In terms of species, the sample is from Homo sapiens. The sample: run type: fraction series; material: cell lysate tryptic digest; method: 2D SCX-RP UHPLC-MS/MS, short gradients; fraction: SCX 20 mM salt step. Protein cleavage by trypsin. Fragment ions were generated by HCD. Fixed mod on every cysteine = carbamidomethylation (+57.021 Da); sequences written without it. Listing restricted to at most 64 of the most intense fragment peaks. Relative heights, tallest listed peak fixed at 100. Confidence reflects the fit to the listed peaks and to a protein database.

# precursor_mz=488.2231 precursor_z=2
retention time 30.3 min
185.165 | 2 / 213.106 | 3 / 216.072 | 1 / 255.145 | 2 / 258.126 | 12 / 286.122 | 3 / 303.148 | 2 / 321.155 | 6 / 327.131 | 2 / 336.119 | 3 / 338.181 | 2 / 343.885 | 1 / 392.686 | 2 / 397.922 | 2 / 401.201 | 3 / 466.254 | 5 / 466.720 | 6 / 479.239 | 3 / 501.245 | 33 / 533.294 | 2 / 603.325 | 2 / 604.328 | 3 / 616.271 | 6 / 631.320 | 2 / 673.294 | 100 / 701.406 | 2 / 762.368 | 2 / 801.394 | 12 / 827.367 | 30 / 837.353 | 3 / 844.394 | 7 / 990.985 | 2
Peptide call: [Carbamyl]-MKGDYYR
Confidence: confident
Modified residues: carbamylation on the N-terminus; Elemental formula: C42H62N12O13S; Theoretical neutral mass: 974.4280 Da; Intensity explained: 65%; Cleavages seen: 5 of 6; Observed mass: 974.432 Da
Labelled peaks:
b2-NH3: 286.122
b2: 303.148
y2-NH3: 321.155
internal YY: 327.131
internal GDY: 336.119
y2: 338.181
y6-NH3^2+: 392.686
y6^2+: 401.201
y3: 501.245
y4: 616.271
y5: 673.294
y6: 801.394